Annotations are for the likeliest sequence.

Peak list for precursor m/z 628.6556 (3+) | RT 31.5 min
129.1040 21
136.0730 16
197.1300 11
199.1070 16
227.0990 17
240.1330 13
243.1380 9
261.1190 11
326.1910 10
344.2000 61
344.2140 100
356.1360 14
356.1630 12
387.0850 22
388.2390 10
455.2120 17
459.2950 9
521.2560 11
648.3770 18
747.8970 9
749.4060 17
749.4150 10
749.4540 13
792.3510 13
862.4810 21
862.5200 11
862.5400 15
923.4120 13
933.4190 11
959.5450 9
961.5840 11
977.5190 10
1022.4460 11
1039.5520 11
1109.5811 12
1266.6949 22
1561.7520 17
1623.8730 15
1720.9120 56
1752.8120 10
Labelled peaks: 136.0730 -> imm Y, 243.1380 -> y2-H2O, 261.1190 -> b2, 344.2000 -> MVL internal, 388.2390 -> KMK internal, 648.3770 -> y5, 747.8970 -> y13++, 749.4150 -> y6, 792.3510 -> b7, 862.5200 -> y7, 961.5840 -> y8, 1022.4460 -> b9, 1266.6949 -> y11, 1623.8730 -> y14, 1720.9120 -> y15
Best hit: YPEEVSSMVLTKMKEI (99%)
Mods: none | Calculated mass: 1882.9420 Da | Precursor mass error: +1.6 ppm | Bond coverage: 9 of 15 | Taxon: Homo sapiens | Precursor neutral mass: 1882.945 Da

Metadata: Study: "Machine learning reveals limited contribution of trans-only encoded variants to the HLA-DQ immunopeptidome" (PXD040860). Sample organism: Homo sapiens. Conditions of this sample: run type: fraction series; strain: IHW09052; material: HLA-homozygous B lymphoblastoid cells; medium: RPMI with 15% fetal bovine serum and sodium pyruvate; extract: HLA-DQ-bound peptides (SPVL3 antibody affinity eluate); fraction: RP-HPLC fraction 24. Note that the peptides were measured with no protease digestion. Spectra from TripleTOF 5600.